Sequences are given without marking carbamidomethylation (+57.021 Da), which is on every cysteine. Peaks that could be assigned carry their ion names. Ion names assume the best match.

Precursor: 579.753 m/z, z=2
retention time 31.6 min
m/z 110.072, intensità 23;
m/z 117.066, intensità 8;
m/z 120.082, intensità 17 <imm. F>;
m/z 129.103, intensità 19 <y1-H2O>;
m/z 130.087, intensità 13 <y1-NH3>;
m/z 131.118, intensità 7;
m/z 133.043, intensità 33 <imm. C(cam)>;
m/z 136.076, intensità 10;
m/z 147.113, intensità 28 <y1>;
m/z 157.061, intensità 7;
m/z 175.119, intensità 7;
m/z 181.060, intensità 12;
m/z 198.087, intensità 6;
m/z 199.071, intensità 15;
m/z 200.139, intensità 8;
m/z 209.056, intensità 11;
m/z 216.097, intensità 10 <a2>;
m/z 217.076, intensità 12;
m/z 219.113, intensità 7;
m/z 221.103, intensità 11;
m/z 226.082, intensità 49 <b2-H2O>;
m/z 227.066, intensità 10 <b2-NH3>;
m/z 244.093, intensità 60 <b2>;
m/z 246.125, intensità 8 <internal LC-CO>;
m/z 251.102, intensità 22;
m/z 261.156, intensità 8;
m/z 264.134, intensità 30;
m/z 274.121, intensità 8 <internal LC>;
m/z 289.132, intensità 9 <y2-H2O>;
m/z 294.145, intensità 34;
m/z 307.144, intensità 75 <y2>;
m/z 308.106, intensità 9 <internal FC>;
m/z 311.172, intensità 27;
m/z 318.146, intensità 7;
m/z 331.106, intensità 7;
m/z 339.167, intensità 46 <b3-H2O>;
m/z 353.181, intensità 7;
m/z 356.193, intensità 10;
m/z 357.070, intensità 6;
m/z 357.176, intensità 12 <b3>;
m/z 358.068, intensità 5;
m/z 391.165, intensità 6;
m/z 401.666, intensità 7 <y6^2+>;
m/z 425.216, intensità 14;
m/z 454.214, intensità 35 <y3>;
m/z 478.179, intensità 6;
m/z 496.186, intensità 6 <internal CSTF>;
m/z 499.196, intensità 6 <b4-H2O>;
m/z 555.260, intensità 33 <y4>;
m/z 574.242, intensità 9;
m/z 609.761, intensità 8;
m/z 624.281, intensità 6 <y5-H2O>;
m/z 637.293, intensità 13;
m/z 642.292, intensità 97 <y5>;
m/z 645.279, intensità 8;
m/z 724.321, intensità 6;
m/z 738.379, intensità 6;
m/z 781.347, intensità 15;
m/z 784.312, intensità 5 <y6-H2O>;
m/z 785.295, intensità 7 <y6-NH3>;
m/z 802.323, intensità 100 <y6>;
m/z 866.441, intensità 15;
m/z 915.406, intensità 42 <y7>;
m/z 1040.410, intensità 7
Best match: ENLCSTFCK, probability 99%
PTMs: only the fixed ones; Molecular formula: C47H75N13O17S2; Calculated mass: 1157.4845 Da; Matched intensity: 64%; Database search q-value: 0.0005; From protein: Alpha-S2-casein (CSN1S2, P02663); Position in protein: 48-56; Organism: Bos taurus; Neutral mass: 1157.491 Da; Order not shown by the fragments: E1-N2

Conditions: Material from Homo sapiens was analysed. The proteins were cleaved with trypsin. Fragmentation was carried out by HCD, with Q Exactive as the instrument.